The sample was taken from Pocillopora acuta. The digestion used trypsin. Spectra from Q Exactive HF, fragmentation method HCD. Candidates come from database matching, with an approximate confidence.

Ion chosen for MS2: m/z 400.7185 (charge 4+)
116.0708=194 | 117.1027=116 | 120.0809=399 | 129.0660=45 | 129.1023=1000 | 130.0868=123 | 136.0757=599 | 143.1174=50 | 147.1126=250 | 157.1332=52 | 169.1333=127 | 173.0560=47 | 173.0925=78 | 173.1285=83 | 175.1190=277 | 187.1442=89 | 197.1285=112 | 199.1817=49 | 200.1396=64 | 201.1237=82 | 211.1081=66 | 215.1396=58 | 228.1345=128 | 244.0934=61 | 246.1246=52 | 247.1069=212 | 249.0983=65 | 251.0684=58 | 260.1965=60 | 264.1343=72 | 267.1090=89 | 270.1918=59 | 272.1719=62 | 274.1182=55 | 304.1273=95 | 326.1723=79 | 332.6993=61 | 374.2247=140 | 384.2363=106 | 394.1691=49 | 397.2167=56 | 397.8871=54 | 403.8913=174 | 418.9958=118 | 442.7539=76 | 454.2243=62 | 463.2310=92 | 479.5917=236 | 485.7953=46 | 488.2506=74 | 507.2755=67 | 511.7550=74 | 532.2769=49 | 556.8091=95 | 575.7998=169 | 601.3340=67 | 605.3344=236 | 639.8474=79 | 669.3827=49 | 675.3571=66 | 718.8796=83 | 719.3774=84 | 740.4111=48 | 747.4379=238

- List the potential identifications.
  VQYPVEHPDKFLK
Chance of being right: 99%
Alternative assignments: nothing close

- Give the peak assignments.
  [(129.1023, "y1-18"), (136.0757, "immonium Y"), (120.0809, "immonium F"), (147.1126, "y1"), (747.4379, "y6"), (605.3344, "y10^2+"), (403.8913, "y10^3+"), (374.2247, "y6^2+"), (228.1345, "b2"), (130.0868, "y1-17"), (556.8091, "y9^2+"), (463.2310, "int(PVEH)"), (326.1723, "int(PVE)"), (442.7539, "y7^2+"), (488.2506, "b4"), (507.2755, "y8^2+"), (601.3340, "int(PDKFL)"), (211.1081, "b2-17"), (200.1396, "a2"), (260.1965, "y2")]